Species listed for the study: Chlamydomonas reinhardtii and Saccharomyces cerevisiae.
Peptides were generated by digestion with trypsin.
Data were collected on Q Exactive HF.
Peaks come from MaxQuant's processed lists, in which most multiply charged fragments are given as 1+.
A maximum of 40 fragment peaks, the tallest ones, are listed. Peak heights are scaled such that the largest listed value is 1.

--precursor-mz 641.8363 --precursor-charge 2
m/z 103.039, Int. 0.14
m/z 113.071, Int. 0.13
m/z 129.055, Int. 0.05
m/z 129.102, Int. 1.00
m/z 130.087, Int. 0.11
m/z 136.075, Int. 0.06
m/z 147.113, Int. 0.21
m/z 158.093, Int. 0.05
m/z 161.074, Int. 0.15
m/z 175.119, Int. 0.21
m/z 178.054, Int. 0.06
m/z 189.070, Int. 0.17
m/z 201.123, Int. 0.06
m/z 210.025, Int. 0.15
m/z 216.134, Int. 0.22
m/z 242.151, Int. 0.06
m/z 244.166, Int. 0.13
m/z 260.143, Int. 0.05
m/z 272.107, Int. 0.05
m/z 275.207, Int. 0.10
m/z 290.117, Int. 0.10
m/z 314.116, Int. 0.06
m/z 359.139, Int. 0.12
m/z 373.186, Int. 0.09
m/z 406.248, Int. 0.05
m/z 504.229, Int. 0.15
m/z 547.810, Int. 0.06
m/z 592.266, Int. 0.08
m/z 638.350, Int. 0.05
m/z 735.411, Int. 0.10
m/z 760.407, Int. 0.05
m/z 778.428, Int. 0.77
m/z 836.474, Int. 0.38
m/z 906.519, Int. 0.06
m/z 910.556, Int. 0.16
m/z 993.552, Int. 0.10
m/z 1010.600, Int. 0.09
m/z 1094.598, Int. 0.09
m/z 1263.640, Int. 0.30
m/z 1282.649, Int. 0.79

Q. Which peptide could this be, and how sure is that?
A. GMTSKPAGFMKK
Match confidence: 99%

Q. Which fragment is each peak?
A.
y1-H2O: 129.10
y7: 778.43
y1: 147.11
b2: 189.07
a2: 161.07
int. PAGFM: 504.23
b4-H2O: 359.14
y1-NH3: 130.09
y2: 275.21
b3: 290.12
y9: 993.55
y10: 1094.60
int. PAGF: 373.19
y8: 906.52
y10^2: 547.81
y3: 406.25
b3-H2O: 272.11